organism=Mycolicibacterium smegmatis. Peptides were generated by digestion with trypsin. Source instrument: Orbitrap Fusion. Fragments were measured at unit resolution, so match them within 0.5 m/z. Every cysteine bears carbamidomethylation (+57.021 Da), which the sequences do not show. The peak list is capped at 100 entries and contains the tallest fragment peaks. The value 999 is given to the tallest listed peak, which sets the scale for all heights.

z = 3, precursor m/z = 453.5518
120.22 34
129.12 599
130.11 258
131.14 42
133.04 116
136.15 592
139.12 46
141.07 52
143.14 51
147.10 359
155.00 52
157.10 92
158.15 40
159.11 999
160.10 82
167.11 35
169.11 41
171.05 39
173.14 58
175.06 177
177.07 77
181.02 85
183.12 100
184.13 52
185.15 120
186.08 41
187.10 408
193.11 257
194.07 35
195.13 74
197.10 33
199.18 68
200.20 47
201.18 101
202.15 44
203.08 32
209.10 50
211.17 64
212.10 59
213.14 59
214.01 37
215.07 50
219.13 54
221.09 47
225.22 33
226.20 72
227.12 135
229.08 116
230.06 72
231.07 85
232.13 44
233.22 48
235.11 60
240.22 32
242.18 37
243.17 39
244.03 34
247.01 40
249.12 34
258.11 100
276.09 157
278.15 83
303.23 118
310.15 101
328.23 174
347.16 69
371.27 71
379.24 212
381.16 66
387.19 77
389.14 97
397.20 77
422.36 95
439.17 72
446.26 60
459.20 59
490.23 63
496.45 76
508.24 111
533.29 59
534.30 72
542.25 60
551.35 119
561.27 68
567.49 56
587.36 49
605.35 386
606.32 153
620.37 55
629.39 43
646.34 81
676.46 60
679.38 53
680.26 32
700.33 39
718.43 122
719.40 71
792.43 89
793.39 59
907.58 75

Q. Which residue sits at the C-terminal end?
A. Lysine (K)

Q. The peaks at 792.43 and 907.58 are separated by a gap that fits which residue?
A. It works out to 115.15, which fits aspartate (D) (residue mass 115.03).

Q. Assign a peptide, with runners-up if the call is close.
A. AGYCDLKEFQK [near certain]

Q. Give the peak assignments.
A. 147.10 is y1 | 422.36 is y3 | 551.35 is y4 | 679.38 is y5 | 792.43 is y6 | 907.58 is y7 | 129.12 is b2 | 258.11 is y2-NH3 | 120.22 is Imm-F | 136.15 is Imm-Y | 793.39 is y6 iso1

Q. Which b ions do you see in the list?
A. b2.

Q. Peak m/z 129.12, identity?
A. Ion b2 is the peak at m/z 129.12: the first 2 residues (AG), charge 1+.

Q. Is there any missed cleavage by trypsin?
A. It contains 1, located after K7.